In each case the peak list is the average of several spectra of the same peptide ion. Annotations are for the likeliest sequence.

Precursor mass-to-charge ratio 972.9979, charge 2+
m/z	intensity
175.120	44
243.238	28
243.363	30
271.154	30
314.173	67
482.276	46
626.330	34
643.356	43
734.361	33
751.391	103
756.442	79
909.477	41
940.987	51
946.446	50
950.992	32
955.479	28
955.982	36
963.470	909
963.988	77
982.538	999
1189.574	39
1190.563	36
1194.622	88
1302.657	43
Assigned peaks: y9 = 982.538; b8 = 963.470; b6 = 751.391; y11 = 1194.622; y7 = 756.442; b8-NH3 = 946.446; y1 = 175.120; b11 = 1302.657; y6 = 643.356; b10 = 1189.574; b10 13C = 1190.563; y6-NH3 = 626.330; b6-NH3 = 734.361; b2 = 271.154
First choice: NRITHEPDPEIPLGSNR - 0.90
Modified residues: none; Molecular formula: C82H133N27O28; Explained intensity: 85%; Cleavages seen: 6 of 16; Protein match: Inner membrane protein YagU (yagU, P0AAA1); Order not shown by the fragments: N1-R2, I3-E6, P7-D8, P9-E10, P12-N16

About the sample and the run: Source organism: Escherichia coli. The fragmentation method was HCD.